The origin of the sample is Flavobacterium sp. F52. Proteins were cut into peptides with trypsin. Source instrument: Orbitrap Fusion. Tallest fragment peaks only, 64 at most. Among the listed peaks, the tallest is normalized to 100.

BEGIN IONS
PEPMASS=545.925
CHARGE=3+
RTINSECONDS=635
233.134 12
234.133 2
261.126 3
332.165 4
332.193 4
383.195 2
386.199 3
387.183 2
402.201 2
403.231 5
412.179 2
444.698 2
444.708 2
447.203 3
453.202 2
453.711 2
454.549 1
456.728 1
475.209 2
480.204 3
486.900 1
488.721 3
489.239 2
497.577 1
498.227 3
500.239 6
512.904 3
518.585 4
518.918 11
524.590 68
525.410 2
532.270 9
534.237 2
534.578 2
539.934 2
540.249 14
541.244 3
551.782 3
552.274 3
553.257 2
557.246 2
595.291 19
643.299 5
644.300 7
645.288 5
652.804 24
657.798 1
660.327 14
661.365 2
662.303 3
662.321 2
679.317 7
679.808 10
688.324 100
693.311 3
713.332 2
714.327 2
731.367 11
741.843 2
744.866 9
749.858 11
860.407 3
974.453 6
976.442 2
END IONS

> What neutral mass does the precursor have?
The neutral mass is 1634.753 Da, from (m/z − 1.00728) × 3.

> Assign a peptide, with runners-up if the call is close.
M[Oxidation]IADSKNEAQEAGQK - secure

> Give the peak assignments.
- a2, 233.13
- b2, 261.13
- b3, 332.17
- y3, 332.19
- b4-CH4SO, 383.20
- y4-NH3, 386.20
- int. IADS, 387.18
- int. ADSK, 402.20
- y4, 403.23
- b8-NH3²⁺, 444.70
- b8²⁺, 453.20
- b9-NH3²⁺, 480.20
- b9²⁺, 488.72
- precursor-CH4SO³⁺, 524.59
- y5, 532.27
- precursor-NH3³⁺, 540.25
- y10²⁺, 551.78
- y11²⁺, 595.29
- y6-NH3, 643.30
- b6-H2O, 644.30
- b6-NH3, 645.29
- b12²⁺, 652.80
- y6, 660.33
- b6, 662.32
- y13-H2O²⁺, 679.32
- y13-NH3²⁺, 679.81
- y13²⁺, 688.32
- y7, 731.37
- y14²⁺, 744.87
- y8, 860.41
- y9, 974.45
- b9, 976.44

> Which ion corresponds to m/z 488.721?
The peak at m/z 488.721 belongs to b9²⁺, i.e. the first 9 residues (MIADSKNEA), charge 2+.

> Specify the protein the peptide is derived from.
ATP synthase subunit b (atpF, A0A444W1Z7, Flavobacterium anhuiense), residues 92 to 106.

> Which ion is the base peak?
m/z 688.324, ion y13²⁺, the last 13 residues (ADSKNEAQEAGQK), charge 2+.